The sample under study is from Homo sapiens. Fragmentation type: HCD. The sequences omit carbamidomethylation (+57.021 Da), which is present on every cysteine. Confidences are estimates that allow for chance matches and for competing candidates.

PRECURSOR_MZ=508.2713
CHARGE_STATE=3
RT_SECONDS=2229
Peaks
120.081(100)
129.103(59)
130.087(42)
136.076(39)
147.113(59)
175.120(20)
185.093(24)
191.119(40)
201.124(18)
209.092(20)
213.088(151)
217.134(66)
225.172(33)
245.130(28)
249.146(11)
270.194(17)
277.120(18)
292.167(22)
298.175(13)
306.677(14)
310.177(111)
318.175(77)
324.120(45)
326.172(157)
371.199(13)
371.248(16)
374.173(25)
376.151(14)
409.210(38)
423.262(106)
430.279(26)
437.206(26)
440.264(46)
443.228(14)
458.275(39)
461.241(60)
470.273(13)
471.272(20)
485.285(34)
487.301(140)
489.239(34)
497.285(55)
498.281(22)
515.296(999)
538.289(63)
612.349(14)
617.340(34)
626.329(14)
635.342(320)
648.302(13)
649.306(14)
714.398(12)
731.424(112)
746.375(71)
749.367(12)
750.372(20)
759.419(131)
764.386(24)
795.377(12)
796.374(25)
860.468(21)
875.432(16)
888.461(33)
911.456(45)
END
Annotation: 147.113 [y1], 310.177 [y2], 423.262 [y3], 538.289 [y4], 635.342 [y5], 318.175 [y5 2+], 764.386 [y6], 911.456 [y7], 270.194 [b2], 458.275 [b4], 515.296 [b5], 612.349 [b6], 306.677 [b6 2+], 759.419 [b7], 888.461 [b8], 129.103 [y1-H2O], 130.087 [y1-NH3], 292.167 [y2-H2O], 746.375 [y6-H2O], 440.264 [b4-H2O], 497.285 [b5-H2O], 249.146 [b5-H2O 2+], 430.279 [a4], 487.301 [a5], 731.424 [a7], 860.468 [a8], 185.093 [int PD-CO], 213.088 [int PD], 217.134 [int PF-CO], 245.130 [int PF], 277.120 [int FE], 326.172 [int PDL], 374.173 [int PFE], 489.239 [int PDLY], 120.081 [imm(F)], 136.076 [imm(Y)]
Sequence: RITSGPFEPDLYK
Confidence: confident, 99%
Not ruled out: none
Modified residues: none
Molecular formula: C70H107N17O21
Monoisotopic mass: 1521.7827 Da
Precursor mass error: +6.1 ppm
Bonds covered: 10 of 12
From protein: Proliferation-associated protein 2G4 (PA2G4, Q9UQ80)
Residues: 332-344
Species: Homo sapiens
Order taken from the database: R1-I2, T3-S4